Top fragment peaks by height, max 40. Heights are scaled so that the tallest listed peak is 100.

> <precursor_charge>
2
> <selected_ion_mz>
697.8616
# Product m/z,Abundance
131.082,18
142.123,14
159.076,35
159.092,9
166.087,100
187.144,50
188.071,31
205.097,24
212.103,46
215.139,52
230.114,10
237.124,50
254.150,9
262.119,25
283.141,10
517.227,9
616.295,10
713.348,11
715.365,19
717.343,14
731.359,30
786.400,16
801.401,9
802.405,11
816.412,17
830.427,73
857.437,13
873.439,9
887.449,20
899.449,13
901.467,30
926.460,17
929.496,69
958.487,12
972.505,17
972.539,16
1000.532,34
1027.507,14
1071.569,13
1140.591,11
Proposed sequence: ITGESKDVVAASAF (prob. 0.99)
PTMs: none
Calculated mass: 1393.7089 Da
Error: -0.2 ppm
Intensity explained: 63%
Bond coverage: 8 of 13
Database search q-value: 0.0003
Annotation: 166.087 y1+; 830.427 b8+; 929.496 b9+; 215.139 b2+; 187.144 a2+; 237.124 y2+; 212.103 internal AAS-H2O; 159.076 internal TG; 1000.532 b10+; 731.359 b7+; 131.082 internal TG-CO; 972.539 a10+; 1071.569 b11+; 713.348 b7-H2O+; 1140.591 b12-H2O+; 230.114 internal AAS; 254.150 b3-H2O+

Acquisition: Biological source: Caenorhabditis elegans. Experimental condition: strain: syp-4::ha(ie29); gfp::cosa-1(meIs8); genotype: HA-tagged SYP-4, GFP-tagged COSA-1; material: meiotic nuclei from germline; time: young adult (48 hours after L1); medium: peptone-enriched nematode growth medium with E. coli OP50; treatment: bait: anti-HA antibody (SYP-4::HA); extract: anti-HA immunoprecipitation, in-gel digestion. Proteolysis: chymotrypsin.